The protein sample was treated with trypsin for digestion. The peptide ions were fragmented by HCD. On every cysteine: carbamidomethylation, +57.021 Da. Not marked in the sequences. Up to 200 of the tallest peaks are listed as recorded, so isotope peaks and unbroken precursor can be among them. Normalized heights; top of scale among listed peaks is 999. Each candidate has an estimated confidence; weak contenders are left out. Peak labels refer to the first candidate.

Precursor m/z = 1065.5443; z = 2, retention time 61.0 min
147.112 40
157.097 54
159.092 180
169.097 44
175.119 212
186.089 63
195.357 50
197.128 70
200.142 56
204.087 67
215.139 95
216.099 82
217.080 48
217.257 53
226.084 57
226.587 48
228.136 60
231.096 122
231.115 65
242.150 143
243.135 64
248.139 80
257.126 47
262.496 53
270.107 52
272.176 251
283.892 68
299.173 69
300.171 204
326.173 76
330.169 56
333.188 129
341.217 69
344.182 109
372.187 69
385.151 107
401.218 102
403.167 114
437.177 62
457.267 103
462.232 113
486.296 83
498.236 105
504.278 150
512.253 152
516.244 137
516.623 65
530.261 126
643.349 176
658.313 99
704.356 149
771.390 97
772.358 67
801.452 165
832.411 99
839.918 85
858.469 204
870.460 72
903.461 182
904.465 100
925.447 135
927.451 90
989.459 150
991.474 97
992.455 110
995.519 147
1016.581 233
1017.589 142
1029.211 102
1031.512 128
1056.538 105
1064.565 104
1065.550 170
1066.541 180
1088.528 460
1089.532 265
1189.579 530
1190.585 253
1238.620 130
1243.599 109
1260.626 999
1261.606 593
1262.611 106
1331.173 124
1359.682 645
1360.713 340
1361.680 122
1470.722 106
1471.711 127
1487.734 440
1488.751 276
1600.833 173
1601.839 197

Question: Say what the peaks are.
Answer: [(159.092, "W immonium"), (175.119, "y1"), (186.089, "int GQ"), (197.128, "int LT-H2O"), (215.139, "int LT"), (228.136, "int QV"), (231.096, "int TE"), (242.150, "int LQ"), (243.135, "int EL"), (257.126, "int GQA"), (272.176, "a2"), (299.173, "int QVA"), (300.171, "b2"), (326.173, "int LTE-H2O"), (333.188, "y3"), (341.217, "int LQV"), (344.182, "int LTE"), (401.218, "b3"), (457.267, "int LTEL"), (462.232, "y4"), (512.253, "b4-H2O"), (530.261, "b4"), (643.349, "b5"), (704.356, "y6"), (771.390, "b6"), (832.411, "y7"), (870.460, "b7"), (903.461, "y8"), (904.465, "y8 M+1"), (1031.512, "y9"), (1056.538, "parent-H2O++"), (1065.550, "parent++"), (1088.528, "y10"), (1089.532, "y10 M+1"), (1189.579, "y11"), (1190.585, "y11 M+1"), (1243.599, "y12-NH3"), (1260.626, "y12"), (1359.682, "y13"), (1470.722, "y14-NH3"), (1487.734, "y14"), (1600.833, "y15"), (1601.839, "y15 M+1")]

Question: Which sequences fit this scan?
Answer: WLTELQVATGQAQLEEASR
Assignment confidence: confident, 99%

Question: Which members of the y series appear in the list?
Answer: y1, y3, y4, y6, y7, y8, y9, y10, y11, y12, y13, y14 and y15.

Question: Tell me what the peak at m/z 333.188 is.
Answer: The ion observed at m/z 333.188 is y3. It represents the last 3 residues (ASR), charge 1+.